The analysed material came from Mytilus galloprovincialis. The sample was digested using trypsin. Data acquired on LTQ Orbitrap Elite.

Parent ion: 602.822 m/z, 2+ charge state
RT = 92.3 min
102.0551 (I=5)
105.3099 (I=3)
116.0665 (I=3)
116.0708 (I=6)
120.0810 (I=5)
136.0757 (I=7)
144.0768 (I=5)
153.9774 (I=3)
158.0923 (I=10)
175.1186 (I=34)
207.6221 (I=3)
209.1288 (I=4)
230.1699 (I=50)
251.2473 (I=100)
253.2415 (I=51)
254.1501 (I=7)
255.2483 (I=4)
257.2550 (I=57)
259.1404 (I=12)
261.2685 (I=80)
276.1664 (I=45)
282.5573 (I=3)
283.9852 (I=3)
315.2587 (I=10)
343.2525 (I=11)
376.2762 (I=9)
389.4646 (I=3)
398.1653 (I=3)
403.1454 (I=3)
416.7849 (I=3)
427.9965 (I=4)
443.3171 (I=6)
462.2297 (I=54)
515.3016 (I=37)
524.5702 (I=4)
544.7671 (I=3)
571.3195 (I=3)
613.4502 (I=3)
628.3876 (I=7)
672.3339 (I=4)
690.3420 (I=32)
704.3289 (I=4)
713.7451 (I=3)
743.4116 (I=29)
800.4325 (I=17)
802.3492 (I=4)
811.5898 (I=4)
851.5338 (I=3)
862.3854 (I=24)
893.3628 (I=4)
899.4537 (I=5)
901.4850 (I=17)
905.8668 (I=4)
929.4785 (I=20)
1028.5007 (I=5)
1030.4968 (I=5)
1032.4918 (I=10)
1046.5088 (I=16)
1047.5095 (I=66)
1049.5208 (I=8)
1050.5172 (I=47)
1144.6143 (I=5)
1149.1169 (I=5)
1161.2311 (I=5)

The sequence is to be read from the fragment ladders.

The precursor ion (m/z 602.822, charge 2+) has a neutral mass of 1203.629 Da.

The y ions, taken from the C-terminus, build up from water plus a proton (19.018):
y1 175.1186: +156.1008 = R
y2 276.1664: +101.0478 = T
y 462.2297: +186.0633 = a gap that may be W, or A + D, or E + G (this step gives no order)
y 690.3420: +228.1123 = a gap that may be D + L/I, or E + V, or M + P (this step gives no order)
y 862.3854: +172.0434 = a gap that may be D + G (this step gives no order)
Subtract the last y ion from the whole peptide (MH+): 342.25 = L/I with the terminal +229.16

b ions, from the N-terminus, starting at a proton (1.007):
b1 343.2525: +342.2452 = L/I with the terminal +229.16
b3 515.3016: +172.0491 = a gap that may be D + G (this step gives no order)
b4 628.3876: +113.0860 = L/I
b5 743.4116: +115.0240 = D
b6 800.4325: +57.0209 = G
b7 929.4785: +129.0460 = E
Interval from the last b ion to the full peptide (MH+ less H2O): 257.15 = a gap that may be R + T (this step gives no order)

Putting the steps together: (+229.16)-L[gap 172.0491]LDGETR. This is not a full sequence. Each L may be isoleucine.

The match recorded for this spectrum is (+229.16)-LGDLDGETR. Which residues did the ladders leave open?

- GD: calculated 172.048, observed 172.0491
Peptide mass: 1203.630 Da (calculated).

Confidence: 99%
Assigned peaks:
102.0551,Imm-E
158.0923,y1-NH3
175.1186,y1
230.1699,whole tag
259.1404,y2-NH3
276.1664,y2
315.2587,a1
343.2525,b1
403.1454,internal-DGET
462.2297,y4
515.3016,b3
628.3876,b4
672.3339,y6-H2O
690.3420,y6
743.4116,b5
800.4325,b6
862.3854,y8
901.4850,a7
929.4785,b7